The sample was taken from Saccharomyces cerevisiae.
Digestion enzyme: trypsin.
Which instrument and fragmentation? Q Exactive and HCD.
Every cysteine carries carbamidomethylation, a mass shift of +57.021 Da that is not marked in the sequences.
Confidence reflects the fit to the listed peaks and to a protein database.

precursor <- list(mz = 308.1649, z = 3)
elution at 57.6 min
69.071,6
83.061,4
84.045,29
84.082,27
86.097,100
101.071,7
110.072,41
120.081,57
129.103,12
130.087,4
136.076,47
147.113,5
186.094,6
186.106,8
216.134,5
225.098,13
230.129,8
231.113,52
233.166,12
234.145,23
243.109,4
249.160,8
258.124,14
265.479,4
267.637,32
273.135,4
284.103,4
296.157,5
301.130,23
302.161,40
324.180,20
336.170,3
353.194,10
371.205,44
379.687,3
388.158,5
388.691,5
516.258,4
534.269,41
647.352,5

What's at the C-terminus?
Lysine, symbol K.

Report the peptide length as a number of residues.
Peptide length = 7 residues.

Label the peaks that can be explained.
84.045 -> imm. Q-NH3 | 84.082 -> imm. K-NH3 | 86.097 -> imm. L/I | 101.071 -> a1 | 110.072 -> imm. H | 120.081 -> imm. F | 129.103 -> y1-H2O | 130.087 -> y1-NH3 | 136.076 -> imm. Y | 147.113 -> y1 | 186.106 -> y3++ | 216.134 -> y2-H2O | 225.098 -> internal HS | 234.145 -> y2 | 258.124 -> b2-H2O | 265.479 -> y6+++ | 267.637 -> y4++ | 273.135 -> internal YH-CO | 301.130 -> internal YH | 302.161 -> prec-H2O+++ | 324.180 -> y5++ | 336.170 -> b5-H2O++ | 353.194 -> y3-H2O | 371.205 -> y3 | 379.687 -> b6-H2O++ | 388.691 -> b6++ | 516.258 -> y4-H2O | 534.269 -> y4 | 647.352 -> y5

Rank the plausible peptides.
QFIYHSK 99%